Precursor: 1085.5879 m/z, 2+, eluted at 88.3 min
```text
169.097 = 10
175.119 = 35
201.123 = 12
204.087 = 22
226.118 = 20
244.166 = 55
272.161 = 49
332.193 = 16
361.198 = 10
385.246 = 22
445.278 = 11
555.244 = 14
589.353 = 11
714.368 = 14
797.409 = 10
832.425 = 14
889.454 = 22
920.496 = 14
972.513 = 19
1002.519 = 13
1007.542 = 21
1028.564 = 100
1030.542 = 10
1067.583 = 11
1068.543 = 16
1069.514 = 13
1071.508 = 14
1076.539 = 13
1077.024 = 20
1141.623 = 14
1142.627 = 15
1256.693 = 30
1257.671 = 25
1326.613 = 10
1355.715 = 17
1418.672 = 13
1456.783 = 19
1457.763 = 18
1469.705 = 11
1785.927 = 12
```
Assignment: [+57.0215]-TILSNQTVDIPENVDITLK
Conf.: 0.35
Measured neutral mass: 2169.161 Da
Peaks accounted for: int(LS) at 201.123; a2 at 244.166; b2 at 272.161; b3 at 385.246; int(PENVD) at 555.244; y5 at 589.353; b6 at 714.368; b7-H2O at 797.409; y9 at 1028.564; b10 at 1142.627; y11 at 1256.693; y12 at 1355.715; y13 at 1456.783; y16 at 1785.927

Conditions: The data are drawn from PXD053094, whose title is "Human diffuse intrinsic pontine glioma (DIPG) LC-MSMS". This sample is of Homo sapiens origin. Sample conditions: material: anti-Flag immunoprecipitate from whole-cell lysate; extract: Flag affinity pull-down, SDS-PAGE gel bands. Proteins were digested with trypsin. Which instrument and fragmentation? Q Exactive HF and HCD.